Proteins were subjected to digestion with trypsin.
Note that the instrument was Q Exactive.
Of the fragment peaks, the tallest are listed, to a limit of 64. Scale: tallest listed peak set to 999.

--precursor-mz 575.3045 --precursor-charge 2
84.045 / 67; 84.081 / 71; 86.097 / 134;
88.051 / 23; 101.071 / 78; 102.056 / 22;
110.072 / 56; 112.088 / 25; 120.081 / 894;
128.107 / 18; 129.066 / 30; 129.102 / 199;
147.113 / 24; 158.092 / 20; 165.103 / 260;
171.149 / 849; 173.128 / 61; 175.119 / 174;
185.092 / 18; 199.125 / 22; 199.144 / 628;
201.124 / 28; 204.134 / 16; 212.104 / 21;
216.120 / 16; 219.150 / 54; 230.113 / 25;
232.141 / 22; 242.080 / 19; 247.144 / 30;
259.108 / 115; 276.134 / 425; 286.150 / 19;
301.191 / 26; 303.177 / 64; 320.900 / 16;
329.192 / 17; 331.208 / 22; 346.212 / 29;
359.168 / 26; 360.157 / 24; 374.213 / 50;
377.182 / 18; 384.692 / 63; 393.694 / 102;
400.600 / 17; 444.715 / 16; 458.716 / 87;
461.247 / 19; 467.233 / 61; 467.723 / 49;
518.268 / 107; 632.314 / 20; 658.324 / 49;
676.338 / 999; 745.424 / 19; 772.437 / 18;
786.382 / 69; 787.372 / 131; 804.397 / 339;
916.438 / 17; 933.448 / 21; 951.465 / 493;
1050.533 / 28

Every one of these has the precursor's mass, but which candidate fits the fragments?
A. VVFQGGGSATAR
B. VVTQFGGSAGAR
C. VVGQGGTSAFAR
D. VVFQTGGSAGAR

Pick D, VVFQTGGSAGAR.

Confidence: 0.99
Fragment ions: 175.12 [y1], 303.18 [y3], 374.21 [y4], 461.25 [y5], 518.27 [y6], 676.34 [y8], 804.40 [y9], 951.47 [y10], 1050.53 [y11], 199.14 [b2], 346.21 [b3], 158.09 [y1-NH3], 286.15 [y3-NH3], 658.32 [y8-H2O], 786.38 [y9-H2O], 787.37 [y9-NH3], 393.69 [y9-H2O++], 933.45 [y10-H2O], 467.23 [y10-H2O++], 467.72 [y10-NH3++], 171.15 [a2], 129.07 [int. AG], 212.10 [int. QT-H2O], 219.15 [int. VF-CO], 230.11 [int. QT], 247.14 [int. VF], 276.13 [int. FQ], 359.17 [int. FQT-H2O], 377.18 [int. FQT], 84.05 [imm. Q-NH3], 101.07 [imm. Q], 112.09 [imm. R-NH3], 120.08 [imm. F]